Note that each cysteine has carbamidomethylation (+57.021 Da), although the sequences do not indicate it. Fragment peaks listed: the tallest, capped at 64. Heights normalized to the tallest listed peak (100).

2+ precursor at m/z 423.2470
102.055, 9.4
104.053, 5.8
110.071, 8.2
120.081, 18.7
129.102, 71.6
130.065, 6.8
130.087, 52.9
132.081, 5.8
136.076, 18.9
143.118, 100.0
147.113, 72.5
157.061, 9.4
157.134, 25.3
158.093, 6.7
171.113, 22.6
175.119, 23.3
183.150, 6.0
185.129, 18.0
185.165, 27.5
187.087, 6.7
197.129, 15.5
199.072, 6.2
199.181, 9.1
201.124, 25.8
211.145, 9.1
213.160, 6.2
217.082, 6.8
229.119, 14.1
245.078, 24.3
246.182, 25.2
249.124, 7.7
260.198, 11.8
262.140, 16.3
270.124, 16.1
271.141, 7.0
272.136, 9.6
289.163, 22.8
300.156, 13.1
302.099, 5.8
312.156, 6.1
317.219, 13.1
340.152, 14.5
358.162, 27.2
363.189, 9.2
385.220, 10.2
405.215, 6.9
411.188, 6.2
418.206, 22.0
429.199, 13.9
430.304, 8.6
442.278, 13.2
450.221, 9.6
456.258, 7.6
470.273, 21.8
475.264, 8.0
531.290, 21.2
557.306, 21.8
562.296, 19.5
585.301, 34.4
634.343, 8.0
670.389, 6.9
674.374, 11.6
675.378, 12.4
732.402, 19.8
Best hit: LGLSSNVR
Est. probability: 90%
Mods: none
Chemical formula: C35H64N12O12
Calculated mass: 844.4767 Da
Intensity explained: 19%
Cleavages seen: 5 of 7
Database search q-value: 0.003
Residues the ladder does not order: S5-V7
Labelled peaks: 143.118 (a(2)), 175.119 (y(1)), 171.113 (b(2)), 732.402 (y(7)), 562.296 (y(5)), 675.378 (y(6)), 475.264 (y(4)), 158.093 (y(1)-NH3)
Probable second peptide in the scan: AVEDLAVK (2+), giving 147.113 (y(1)), 246.182 (y(2)), 300.156 (b(3)), 317.219 (y(3)), 430.304 (y(4)), 674.374 (y(6))

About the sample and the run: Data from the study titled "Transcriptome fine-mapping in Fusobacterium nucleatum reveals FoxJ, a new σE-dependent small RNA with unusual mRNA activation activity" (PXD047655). Sample species: Fusobacterium nucleatum subsp. nucleatum ATCC 23726. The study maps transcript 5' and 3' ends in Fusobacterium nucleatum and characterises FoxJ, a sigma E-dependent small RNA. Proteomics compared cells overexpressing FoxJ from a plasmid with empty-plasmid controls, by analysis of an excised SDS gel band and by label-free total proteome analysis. Sample details: strain: ATCC 23726; material: cells; genome: NZ_CP028109.1. The protein sample was treated with trypsin for digestion. Instrument: Orbitrap Fusion; fragmentation: HCD.